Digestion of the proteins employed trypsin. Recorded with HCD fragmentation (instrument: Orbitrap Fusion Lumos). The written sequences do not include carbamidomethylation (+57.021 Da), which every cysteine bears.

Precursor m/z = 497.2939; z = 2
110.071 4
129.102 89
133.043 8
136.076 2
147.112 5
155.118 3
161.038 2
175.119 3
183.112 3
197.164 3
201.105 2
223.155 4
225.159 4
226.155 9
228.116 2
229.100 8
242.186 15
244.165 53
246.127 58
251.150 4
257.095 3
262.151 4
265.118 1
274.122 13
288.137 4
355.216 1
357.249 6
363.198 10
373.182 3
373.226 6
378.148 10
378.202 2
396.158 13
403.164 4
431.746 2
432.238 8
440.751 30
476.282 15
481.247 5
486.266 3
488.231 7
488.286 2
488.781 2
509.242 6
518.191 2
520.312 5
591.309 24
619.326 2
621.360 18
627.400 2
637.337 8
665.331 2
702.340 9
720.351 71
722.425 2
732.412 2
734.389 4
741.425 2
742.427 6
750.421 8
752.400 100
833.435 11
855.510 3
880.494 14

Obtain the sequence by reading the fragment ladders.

The precursor appears at m/z 497.2939 with charge 2+; its neutral mass is 992.573 Da.

y-ion series, C-terminus onward, starting at 19.018 (water plus a proton):
y1 147.112: +128.094 = K
y2 244.165: +97.053 = P
y3 357.249: +113.084 = L/I
y4 520.312: +163.063 = Y
y5 621.360: +101.048 = T
y6 752.400: +131.040 = M
y7 880.494: +128.094 = K
MH+ exceeds the last y ion by 113.09, corresponding to L/I

Take a proton (1.007) as the start and read the b series from the N-terminus:
b2 242.186: +241.179 = a gap that could be K + L/I
b3 373.226: +131.040 = M
b5 637.337: +264.111 = a gap that could be T + Y
b6 750.421: +113.084 = L/I
The gap from the last b ion to the whole peptide (MH+, less water) is 225.15, which corresponds to a gap that could be K + P

Matched to LKMTYLPK, 992.573 Da calc. The masses do not tell L from I, so that choice is not read from the ladders.

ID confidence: confident, 99%
Marked peaks: [(129.102, "y1-H2O"), (136.076, "Imm-Y"), (147.112, "y1"), (225.159, "b2-NH3"), (226.155, "y2-H2O"), (242.186, "b2"), (244.165, "y2"), (265.118, "internal TY"), (355.216, "b3-H2O"), (357.249, "y3"), (373.226, "b3"), (378.148, "internal MTY-H2O"), (378.202, "internal TYL"), (396.158, "internal MTY"), (431.746, "y7-H2O 2+"), (432.238, "y7-NH3 2+"), (440.751, "y7 2+"), (488.286, "precursor-H2O 2+"), (488.781, "precursor-NH3 2+"), (509.242, "internal MTYL"), (520.312, "y4"), (619.326, "b5-H2O"), (621.360, "y5"), (637.337, "b5"), (722.425, "a6"), (732.412, "b6-H2O"), (734.389, "y6-H2O"), (750.421, "b6"), (752.400, "y6"), (880.494, "y7")]